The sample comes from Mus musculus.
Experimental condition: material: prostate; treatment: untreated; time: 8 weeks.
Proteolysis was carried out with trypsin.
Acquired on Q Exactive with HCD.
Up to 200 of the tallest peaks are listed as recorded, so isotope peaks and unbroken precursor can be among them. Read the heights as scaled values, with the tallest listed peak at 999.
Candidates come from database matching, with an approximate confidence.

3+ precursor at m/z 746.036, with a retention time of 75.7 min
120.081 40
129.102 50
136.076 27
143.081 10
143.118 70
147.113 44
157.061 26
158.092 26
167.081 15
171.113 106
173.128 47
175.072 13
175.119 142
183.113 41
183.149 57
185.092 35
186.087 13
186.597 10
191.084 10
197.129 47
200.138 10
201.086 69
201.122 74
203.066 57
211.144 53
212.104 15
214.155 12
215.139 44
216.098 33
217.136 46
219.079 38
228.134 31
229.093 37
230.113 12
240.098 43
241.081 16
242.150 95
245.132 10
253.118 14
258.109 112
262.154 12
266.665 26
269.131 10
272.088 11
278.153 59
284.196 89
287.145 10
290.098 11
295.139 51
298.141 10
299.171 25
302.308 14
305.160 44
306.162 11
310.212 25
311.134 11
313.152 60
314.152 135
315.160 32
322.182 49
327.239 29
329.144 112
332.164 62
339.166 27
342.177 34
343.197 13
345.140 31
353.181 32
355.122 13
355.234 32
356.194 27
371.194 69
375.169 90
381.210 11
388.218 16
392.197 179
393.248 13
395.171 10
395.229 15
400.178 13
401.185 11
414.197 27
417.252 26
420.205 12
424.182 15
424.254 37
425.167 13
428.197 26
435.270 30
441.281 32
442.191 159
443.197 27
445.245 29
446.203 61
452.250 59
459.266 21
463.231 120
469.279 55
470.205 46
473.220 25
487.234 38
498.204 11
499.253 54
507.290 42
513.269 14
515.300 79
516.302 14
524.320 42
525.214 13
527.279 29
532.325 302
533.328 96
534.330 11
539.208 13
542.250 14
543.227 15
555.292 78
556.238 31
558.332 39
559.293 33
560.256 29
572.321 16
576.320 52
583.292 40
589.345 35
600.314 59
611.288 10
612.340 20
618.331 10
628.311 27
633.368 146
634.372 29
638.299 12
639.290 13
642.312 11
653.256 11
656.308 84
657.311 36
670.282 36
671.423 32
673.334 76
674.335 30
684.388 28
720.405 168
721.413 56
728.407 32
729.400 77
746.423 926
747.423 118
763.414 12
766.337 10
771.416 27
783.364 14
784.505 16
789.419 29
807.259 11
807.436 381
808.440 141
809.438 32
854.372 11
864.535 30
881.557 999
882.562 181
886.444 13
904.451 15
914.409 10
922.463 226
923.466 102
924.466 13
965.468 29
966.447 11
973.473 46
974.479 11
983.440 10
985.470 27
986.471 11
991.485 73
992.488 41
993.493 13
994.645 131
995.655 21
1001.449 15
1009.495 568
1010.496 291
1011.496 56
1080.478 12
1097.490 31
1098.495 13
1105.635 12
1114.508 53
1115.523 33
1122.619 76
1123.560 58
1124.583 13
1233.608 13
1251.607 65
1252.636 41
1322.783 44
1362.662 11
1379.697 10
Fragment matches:
175.119 → y1
322.182 → y2
435.270 → y3
532.325 → y4
266.665 → y4^2
633.368 → y5
720.405 → y6
807.436 → y7
922.463 → y8
1009.495 → y9
1251.607 → y11
1379.697 → y12
201.122 → b2
332.164 → b3
445.245 → b4
559.293 → b5
673.334 → b6
985.470 → b9
1114.508 → b10
158.092 → y1-NH3
305.160 → y2-NH3
515.300 → y4-NH3
789.419 → y7-H2O
904.451 → y8-H2O
991.485 → y9-H2O
1233.608 → y11-H2O
1362.662 → y12-NH3
183.113 → b2-H2O
314.152 → b3-H2O
656.308 → b6-NH3
1097.490 → b10-NH3
173.128 → a2
417.252 → a4
272.088 → SDS-H2O internal
290.098 → SDS internal
295.139 → PSQ-H2O internal
313.152 → PSQ internal
342.177 → INN internal
345.140 → SQE internal
442.191 → PSQE internal
446.203 → SMIN internal
473.220 → MINN internal
642.312 → PSQEIS internal
120.081 → F immonium
306.162 → y2-NH3 M+1
443.197 → PSQE internal M+1
516.302 → y4-NH3 M+1
533.328 → y4 M+1
534.330 → y4 M+2
634.372 → y5 M+1
657.311 → b6-NH3 M+1
674.335 → b6 M+1
721.413 → y6 M+1
808.440 → y7 M+1
809.438 → y7 M+2
923.466 → y8 M+1
924.466 → y8 M+2
986.471 → b9 M+1
992.488 → y9-H2O M+1
993.493 → y9-H2O M+2
1010.496 → y9 M+1
1011.496 → y9 M+2
1098.495 → b10-NH3 M+1
Best hit: ISMINNPSQEISDSSTPIFR, 0.99
Modified residues: none
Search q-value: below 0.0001
Protein: UDP-glucose:glycoprotein glucosyltransferase 1 (Uggt1, Q6P5E4)
Taxon: Mus musculus
Probable co-eluting peptide: AVAEQIPLLVQGVR [z=2] - b2 171.113, b3 242.150, b4 371.194, y4 459.266, b5 499.253, y5 558.332, y6 671.423, y7 784.505, y8 881.557, y9 994.645, y12 1322.783